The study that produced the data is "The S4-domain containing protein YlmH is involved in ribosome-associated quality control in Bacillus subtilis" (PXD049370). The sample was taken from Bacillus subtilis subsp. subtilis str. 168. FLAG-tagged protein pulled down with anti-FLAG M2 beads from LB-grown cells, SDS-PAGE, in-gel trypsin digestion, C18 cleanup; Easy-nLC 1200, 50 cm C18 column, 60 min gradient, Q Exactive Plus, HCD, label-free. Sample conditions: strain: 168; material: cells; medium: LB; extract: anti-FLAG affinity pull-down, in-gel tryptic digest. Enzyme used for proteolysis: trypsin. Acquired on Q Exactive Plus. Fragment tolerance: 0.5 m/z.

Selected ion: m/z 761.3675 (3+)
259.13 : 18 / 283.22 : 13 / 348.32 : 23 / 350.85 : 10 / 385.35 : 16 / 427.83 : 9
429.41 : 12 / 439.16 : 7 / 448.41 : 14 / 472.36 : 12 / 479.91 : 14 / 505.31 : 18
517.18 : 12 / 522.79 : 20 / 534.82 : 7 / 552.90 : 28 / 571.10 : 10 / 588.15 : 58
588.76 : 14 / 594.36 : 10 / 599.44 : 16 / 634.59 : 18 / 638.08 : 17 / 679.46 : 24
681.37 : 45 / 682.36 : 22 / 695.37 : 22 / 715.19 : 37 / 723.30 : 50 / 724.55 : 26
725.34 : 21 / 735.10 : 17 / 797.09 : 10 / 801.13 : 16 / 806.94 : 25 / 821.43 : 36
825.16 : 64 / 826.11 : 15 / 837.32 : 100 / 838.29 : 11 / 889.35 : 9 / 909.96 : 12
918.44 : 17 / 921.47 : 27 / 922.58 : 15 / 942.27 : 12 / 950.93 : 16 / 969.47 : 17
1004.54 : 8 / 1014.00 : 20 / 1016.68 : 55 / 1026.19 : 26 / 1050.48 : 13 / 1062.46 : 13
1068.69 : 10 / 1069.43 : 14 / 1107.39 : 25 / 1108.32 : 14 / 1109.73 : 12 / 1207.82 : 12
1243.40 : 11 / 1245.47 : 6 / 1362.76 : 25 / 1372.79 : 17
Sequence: AIEQM(ox)TM(ox)PQLGESVTEGTISK
P(correct): 0.99
PTMs: oxidation on M5 and oxidation on M7
Intensity explained: 35%
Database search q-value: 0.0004
Protein: Lipoamide acyltransferase component of branched-chain alpha-keto acid dehydrogenase complex (bfmBB, P37942)
Position in protein: 2-22
Species: Bacillus subtilis
Labelled peaks: 448.41 [y4]; 505.31 [y5]; 588.15 [b10^2]; 681.37 [b12^2]; 723.30 [y14^2]; 797.09 [y15^2]; 825.16 [b15^2]; 837.32 [b7]; 838.29 [b7+i]; 889.35 [b16^2]; 921.47 [y9]; 922.58 [y9+i]; 1050.48 [y10]; 1062.46 [b9]; 1068.69 [b20^2]